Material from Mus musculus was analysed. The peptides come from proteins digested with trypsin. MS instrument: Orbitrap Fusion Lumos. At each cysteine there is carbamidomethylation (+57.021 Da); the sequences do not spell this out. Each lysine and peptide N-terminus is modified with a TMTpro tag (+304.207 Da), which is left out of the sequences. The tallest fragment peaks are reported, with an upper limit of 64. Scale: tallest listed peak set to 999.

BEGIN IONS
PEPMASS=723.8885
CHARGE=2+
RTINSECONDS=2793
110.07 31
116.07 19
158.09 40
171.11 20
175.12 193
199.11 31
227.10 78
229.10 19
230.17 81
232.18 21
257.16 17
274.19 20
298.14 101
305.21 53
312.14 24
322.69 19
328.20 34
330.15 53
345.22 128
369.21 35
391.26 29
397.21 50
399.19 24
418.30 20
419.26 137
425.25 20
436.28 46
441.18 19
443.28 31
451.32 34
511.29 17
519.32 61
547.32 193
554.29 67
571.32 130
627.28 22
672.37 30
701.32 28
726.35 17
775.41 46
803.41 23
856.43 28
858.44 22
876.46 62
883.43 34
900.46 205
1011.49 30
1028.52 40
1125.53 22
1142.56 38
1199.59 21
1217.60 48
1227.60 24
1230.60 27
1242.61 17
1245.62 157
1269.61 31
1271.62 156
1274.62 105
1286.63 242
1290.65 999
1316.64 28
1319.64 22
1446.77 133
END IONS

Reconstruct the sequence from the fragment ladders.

For precursor m/z 723.8885 and charge 2+: neutral mass 1445.762 Da.

With water plus a proton (19.018) as the starting point, the y ladder from the C-terminus reads:
y1 175.12: +156.10 = R
y2 274.19: +99.07 = V
y3 345.22: +71.03 = A
y5 571.32: +226.10 = a mass that would fit E + P
y6 672.37: +101.05 = T
y7 803.41: +131.04 = M
y8 900.46: +97.05 = P
y9 1028.52: +128.06 = Q
Between the last y ion and the whole peptide (MH+): 418.25 = N with the terminal +304.21

The b-ion series, read from the N-terminus, with a start of 1.007 (one proton):
b1 419.26: +418.25 = N with the terminal +304.21
b2 547.32: +128.06 = Q
b4 775.41: +228.09 = a mass that would fit M + P, or N + N
b5 876.46: +101.05 = T

Partial sequence: NQPMT[226.10 Da]AVR.

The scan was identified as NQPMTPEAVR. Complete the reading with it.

The gap of 226.10 is PE, calculated 226.095.
The whole peptide comes to 1445.762 Da, against 1445.762 measured.

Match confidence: confident, 99%
Ion assignments:
m/z 175.12: y1
m/z 274.19: y2
m/z 345.22: y3
m/z 571.32: y5
m/z 672.37: y6
m/z 803.41: y7
m/z 900.46: y8
m/z 1028.52: y9
m/z 419.26: b1
m/z 547.32: b2
m/z 775.41: b4
m/z 876.46: b5
m/z 158.09: y1-NH3
m/z 257.16: y2-NH3
m/z 328.20: y3-NH3
m/z 554.29: y5-NH3
m/z 883.43: y8-NH3
m/z 1011.49: y9-NH3
m/z 858.44: b5-H2O
m/z 391.26: a1
m/z 519.32: a2
m/z 1446.77: prec
m/z 298.14: PEA internal
m/z 312.14: PMT-H2O internal
m/z 330.15: PMT internal
m/z 397.21: PEAV internal
m/z 399.19: TPEA internal
m/z 627.28: PMTPEA internal
m/z 305.21: intact tag